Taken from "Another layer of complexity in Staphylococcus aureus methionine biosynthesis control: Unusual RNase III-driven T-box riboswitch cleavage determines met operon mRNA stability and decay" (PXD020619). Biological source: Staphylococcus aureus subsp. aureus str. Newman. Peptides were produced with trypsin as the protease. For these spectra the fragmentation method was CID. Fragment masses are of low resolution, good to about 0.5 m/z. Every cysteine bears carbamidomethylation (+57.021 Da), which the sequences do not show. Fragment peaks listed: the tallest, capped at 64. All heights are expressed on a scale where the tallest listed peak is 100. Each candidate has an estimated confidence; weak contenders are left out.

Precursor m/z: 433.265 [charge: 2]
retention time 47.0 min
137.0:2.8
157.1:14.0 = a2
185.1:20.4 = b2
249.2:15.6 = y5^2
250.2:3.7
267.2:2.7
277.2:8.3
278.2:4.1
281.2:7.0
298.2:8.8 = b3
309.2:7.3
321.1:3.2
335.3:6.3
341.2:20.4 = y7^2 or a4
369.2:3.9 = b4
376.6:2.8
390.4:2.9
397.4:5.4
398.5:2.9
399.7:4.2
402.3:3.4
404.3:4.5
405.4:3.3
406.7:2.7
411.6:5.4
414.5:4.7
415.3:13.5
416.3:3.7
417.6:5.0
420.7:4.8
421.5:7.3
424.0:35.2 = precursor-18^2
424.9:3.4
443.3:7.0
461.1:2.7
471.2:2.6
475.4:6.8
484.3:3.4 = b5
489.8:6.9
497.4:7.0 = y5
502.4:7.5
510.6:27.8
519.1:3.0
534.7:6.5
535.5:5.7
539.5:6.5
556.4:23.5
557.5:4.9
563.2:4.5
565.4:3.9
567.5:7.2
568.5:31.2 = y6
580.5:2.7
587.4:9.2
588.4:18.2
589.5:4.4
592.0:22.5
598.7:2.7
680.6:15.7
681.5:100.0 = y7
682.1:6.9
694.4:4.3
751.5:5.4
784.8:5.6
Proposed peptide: AIIADGGIK(+8) (99%)
Modified residues: a heavy SILAC label on K9 | Formula: C32[13C]6H68N8[15N]2O12 | Matched intensity: 43% | Cleavages seen: 4 of 8 | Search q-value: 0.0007 | Source protein: Inosine-5'-monophosphate dehydrogenase (guaB, P65169) | Position in protein: 336-344 | Protein's organism: Staphylococcus aureus | Measured neutral mass: 864.515 Da | Order not fixed by the main ion series: A1-I2, G6-K9